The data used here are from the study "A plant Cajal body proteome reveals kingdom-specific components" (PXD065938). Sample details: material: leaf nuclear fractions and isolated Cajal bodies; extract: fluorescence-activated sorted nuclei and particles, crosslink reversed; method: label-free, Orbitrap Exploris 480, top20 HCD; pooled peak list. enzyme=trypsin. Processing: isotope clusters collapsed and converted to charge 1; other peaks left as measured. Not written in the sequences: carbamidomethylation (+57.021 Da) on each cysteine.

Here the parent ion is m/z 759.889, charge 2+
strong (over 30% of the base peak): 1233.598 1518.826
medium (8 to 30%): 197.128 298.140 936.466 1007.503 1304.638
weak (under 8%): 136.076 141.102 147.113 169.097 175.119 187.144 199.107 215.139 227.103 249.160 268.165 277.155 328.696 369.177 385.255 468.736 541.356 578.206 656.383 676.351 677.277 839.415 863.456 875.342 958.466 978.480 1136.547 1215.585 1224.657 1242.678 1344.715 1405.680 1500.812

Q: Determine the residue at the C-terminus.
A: Residue: lysine (K).

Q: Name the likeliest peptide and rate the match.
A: ITAPEAPYSDDVLK 99%

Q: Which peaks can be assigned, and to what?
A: {"136.076": "imm(Y)", "141.102": "int. AP-CO", "147.113": "y1", "169.097": "int. AP", "187.144": "a2", "197.128": "b2-H2O", "199.107": "int. PE-CO", "215.139": "b2", "227.103": "int. PE", "268.165": "b3-H2O", "298.140": "int. APE", "369.177": "int. APEA", "468.736": "y8 2+", "578.206": "int. PYSDD", "676.351": "y6", "677.277": "int. PYSDDV", "839.415": "y7", "936.466": "y8", "1007.503": "y9", "1136.547": "y10", "1215.585": "y11-H2O", "1233.598": "y11", "1304.638": "y12", "1405.680": "y13"}

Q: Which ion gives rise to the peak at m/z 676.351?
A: Ion y6 is the peak at m/z 676.351: the last 6 residues (SDDVLK), charge 1+.